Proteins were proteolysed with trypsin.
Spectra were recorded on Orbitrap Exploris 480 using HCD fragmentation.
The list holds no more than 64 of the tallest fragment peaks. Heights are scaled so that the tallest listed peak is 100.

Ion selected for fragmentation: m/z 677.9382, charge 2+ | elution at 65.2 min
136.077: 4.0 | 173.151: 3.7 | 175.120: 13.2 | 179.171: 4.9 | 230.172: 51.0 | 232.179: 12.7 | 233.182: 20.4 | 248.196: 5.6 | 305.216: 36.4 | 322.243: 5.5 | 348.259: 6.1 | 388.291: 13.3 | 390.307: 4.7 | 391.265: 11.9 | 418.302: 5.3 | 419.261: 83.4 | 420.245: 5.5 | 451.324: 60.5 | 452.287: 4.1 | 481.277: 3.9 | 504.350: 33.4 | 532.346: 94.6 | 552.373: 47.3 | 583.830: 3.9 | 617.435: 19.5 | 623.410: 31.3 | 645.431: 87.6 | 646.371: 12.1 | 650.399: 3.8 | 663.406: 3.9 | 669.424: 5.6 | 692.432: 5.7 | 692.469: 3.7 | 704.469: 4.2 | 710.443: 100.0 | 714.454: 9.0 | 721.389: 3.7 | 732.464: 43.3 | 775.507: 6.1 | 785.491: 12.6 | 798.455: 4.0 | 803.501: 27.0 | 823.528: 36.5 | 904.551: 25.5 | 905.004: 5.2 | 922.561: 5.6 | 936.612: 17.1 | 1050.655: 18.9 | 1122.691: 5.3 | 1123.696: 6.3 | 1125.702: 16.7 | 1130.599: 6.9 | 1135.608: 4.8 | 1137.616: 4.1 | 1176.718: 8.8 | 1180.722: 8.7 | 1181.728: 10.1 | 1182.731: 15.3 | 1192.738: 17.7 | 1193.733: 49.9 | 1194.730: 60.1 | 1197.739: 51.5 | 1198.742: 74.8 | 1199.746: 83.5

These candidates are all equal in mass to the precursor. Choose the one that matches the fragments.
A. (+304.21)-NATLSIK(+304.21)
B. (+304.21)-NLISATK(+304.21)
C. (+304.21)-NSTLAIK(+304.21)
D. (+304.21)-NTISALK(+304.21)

Candidate B. Per candidate, the matched b and y ions number 4 for A, 12 for B, 4 for C and 4 for D.

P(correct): 99%
Marked peaks: 305.216 tag ion, 391.265 a1, 419.261 b1, 451.324 y1, 504.350 a2, 532.346 b2, 552.373 y2, 617.435 a3, 623.410 y3, 645.431 b3, 669.424 precursor-NH3(2+), 692.432 y4-H2O, 704.469 a4, 710.443 y4, 714.454 b4-H2O, 732.464 b4, 775.507 a5, 785.491 b5-H2O, 803.501 b5, 823.528 y5, 904.551 b6, 936.612 y6